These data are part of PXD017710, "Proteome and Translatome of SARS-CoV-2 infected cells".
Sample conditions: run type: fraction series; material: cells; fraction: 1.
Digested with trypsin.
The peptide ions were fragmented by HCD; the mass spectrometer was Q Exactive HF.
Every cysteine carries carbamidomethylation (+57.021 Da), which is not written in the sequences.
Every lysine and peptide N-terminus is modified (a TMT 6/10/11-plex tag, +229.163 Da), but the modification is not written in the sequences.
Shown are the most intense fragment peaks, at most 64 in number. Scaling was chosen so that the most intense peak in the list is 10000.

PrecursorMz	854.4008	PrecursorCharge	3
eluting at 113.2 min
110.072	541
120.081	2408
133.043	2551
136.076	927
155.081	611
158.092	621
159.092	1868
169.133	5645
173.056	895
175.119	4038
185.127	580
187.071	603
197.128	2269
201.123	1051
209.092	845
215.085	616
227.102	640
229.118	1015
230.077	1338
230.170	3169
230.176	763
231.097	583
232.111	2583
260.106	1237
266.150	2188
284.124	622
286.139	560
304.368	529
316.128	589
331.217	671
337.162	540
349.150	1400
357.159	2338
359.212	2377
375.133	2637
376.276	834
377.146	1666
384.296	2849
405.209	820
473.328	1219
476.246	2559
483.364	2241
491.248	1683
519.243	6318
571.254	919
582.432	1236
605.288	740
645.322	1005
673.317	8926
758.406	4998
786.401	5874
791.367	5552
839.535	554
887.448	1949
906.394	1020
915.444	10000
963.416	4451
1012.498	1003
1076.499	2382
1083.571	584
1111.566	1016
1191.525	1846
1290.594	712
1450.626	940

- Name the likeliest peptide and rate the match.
  1) ECPGIEPVCVDLGDWEATER [firm]

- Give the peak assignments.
    915.444 b6
  673.317 b4
  519.243 b2
  786.401 b5
  169.133 PV-CO internal
  791.367 y6
  758.406 a5
  963.416 y8
  175.119 y1
  230.170 intact tag
  375.133 CVD internal
  232.111 VC-CO internal
  476.246 y4
  133.043 imm(C(cam))
  1076.499 y9
  359.212 b1
  357.159 PVC internal
  197.128 PV internal
  887.448 a6
  159.092 imm(W)
  1191.525 y10
  491.248 a2
  260.106 VC internal
  201.123 DL-CO internal
  906.394 y7
  1111.566 b8
  229.118 DL internal
  645.322 a4
  1012.498 b7
  1450.626 y12
  571.254 PVCVD internal
  173.056 GD internal
  209.092 EP-H2O internal
  405.209 y3
  605.288 y5
  1290.594 y11
  331.217 a1
  227.102 EP internal
  158.092 y1-NH3
  155.081 PG internal
  316.128 WE internal
  1083.571 a8
  231.097 TE internal
  286.139 DLG internal

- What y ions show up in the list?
  y1, y3, y4, y5, y6, y7, y8, y9, y10, y11 and y12.